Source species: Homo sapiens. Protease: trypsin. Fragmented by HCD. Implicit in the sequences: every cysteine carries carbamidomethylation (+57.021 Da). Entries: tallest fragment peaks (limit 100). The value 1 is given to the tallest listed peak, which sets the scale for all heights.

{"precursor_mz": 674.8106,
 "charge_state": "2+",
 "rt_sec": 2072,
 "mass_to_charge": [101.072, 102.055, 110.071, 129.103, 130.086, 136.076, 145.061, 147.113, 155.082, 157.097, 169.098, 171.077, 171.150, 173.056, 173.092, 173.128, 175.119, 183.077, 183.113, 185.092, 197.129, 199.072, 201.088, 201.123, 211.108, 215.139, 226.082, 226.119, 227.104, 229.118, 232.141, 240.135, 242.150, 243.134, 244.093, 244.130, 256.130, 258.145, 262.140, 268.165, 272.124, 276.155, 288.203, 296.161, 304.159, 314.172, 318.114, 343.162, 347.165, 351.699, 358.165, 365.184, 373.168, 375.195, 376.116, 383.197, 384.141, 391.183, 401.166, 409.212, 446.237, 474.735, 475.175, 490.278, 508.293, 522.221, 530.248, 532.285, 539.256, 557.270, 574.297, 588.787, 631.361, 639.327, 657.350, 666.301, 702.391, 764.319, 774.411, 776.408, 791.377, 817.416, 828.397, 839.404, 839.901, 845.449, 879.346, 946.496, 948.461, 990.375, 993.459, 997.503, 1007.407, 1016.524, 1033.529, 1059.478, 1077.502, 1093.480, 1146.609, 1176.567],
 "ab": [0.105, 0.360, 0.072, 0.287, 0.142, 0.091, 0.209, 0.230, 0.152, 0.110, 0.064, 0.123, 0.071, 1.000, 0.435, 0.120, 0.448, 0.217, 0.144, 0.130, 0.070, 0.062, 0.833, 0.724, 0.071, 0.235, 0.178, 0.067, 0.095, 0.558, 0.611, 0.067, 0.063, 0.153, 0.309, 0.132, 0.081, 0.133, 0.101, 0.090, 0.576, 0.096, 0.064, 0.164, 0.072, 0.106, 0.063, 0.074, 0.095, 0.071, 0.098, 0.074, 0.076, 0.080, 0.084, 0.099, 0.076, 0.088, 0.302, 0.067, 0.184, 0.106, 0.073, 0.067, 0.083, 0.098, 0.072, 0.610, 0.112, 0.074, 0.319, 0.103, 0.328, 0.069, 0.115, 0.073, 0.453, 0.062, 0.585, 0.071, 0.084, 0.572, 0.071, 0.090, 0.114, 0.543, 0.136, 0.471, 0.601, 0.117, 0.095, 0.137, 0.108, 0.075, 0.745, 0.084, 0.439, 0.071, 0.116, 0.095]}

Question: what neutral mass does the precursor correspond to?
1347.607 Da = 2 × (m/z − 1.00728).

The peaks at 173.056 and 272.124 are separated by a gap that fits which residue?
Measured gap 99.068 versus residue mass 99.068: a match to valine (V).

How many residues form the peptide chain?
12 amino acid residues.

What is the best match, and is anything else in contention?
1. [+43.0058]-EVEMDAVGKDGR (99%)

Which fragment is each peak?
- 102.055: E immonium
- 145.061: a1
- 173.056: b1
- 175.119: y1
- 232.141: y2
- 244.130: a2
- 272.124: b2
- 318.114: internal-MDA
- 343.162: internal-DAVG
- 347.165: y3
- 351.699: y7 2+
- 373.168: a3
- 376.116: internal-EMD
- 401.166: b3
- 409.212: y8 2+
- 474.735: y9 2+
- 530.248: y10-H2O 2+
- 532.285: y5
- 539.256: y10 2+
- 588.787: y11 2+
- 666.301: precursor-NH3 2+
- 702.391: y7
- 817.416: y8
- 948.461: y9
- 1077.502: y10
- 1176.567: y11

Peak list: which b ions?
b1, b2 and b3.

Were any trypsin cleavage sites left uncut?
Cleavage did not occur after K9; the total is 1.

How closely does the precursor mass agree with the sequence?
The error is -1.7 ppm relative to the theoretical m/z of 674.8117.